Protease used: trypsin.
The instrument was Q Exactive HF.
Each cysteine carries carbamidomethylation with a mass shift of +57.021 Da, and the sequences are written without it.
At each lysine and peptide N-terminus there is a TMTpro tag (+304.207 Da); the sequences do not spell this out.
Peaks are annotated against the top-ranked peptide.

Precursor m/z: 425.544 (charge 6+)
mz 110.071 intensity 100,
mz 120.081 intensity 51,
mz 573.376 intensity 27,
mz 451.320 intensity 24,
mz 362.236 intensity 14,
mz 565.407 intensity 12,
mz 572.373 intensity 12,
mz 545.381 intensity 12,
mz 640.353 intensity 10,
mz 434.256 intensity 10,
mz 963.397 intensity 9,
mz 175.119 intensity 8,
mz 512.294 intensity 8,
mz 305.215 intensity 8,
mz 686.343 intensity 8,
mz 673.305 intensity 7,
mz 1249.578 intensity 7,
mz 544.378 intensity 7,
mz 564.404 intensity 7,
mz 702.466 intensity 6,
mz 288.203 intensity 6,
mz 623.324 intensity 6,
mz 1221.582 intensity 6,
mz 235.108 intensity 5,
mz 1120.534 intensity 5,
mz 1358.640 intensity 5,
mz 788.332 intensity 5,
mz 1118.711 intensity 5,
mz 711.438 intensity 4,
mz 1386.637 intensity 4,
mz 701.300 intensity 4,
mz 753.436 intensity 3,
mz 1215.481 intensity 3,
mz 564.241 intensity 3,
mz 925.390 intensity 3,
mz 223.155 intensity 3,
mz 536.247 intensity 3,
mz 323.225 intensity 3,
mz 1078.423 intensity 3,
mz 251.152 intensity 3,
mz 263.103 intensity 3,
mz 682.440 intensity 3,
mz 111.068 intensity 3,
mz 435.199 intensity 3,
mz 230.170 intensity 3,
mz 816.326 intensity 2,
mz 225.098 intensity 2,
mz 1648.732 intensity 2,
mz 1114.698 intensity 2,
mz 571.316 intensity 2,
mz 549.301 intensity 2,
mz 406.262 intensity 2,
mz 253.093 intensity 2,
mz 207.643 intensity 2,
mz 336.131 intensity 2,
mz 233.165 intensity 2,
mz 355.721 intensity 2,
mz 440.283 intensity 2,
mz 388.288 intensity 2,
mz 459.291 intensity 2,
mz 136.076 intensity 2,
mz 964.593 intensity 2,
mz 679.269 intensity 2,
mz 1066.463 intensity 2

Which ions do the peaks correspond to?
| m/z | ion |
|---|---|
| 175.119 | y1 |
| 288.203 | y2 |
| 512.294 | y4 |
| 640.353 | y5 |
| 753.436 | y6 |
| 434.256 | b1 |
| 571.316 | b2 |
| 686.343 | b3 |
| 1120.534 | b6 |
| 1249.578 | b7 |
| 1386.637 | b8 |
| 1648.732 | b10 |
| 623.324 | y5-17 |
| 406.262 | a1 |
| 1221.582 | a7 |
| 1358.640 | a8 |
| 223.155 | HI-28 internal |
| 225.098 | SH internal |
| 235.108 | FD-28 internal |
| 251.152 | HI internal |
| 253.093 | HD internal |
| 263.103 | FD internal |
| 435.199 | DYR internal |
| 564.241 | YRDE internal |
| 110.071 | imm. H |
| 120.081 | imm. F |
| 136.076 | imm. Y |
| 305.215 | whole tag |

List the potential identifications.
EHDYRDEHFDFIQSHIR [99%]

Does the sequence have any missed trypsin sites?
Yes, 1: after R5.

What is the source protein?
Cytoplasmic dynein 1 light intermediate chain 1 (Dync1li1, Q9QXU8), residues 256 to 272.

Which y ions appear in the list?
y1, y2, y4, y5 and y6.

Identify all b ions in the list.
b1, b2, b3, b6, b7, b8 and b10.